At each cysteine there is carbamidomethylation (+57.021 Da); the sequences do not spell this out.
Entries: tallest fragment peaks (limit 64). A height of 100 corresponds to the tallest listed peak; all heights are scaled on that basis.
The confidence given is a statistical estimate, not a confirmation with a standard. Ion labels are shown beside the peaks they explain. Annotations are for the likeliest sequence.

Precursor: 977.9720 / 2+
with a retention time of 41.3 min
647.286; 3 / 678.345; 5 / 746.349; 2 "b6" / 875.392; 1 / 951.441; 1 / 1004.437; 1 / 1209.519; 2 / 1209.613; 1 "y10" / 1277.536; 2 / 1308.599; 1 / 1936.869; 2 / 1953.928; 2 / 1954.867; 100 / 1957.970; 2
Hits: {"M[+15.9949]ELENIALNDPYFIEK": 0.55}
Observed mass: 1953.929 Da

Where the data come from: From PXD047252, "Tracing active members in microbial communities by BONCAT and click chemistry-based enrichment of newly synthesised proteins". The study's record names Saccharomyces cerevisiae and Escherichia coli str. K-12 substr. W3110. The sample: extract: newly synthesised protein eluate (amino acid-blocked streptavidin beads). The protein sample was treated with trypsin for digestion. MS instrument: Bruker Daltonics timsTOF series.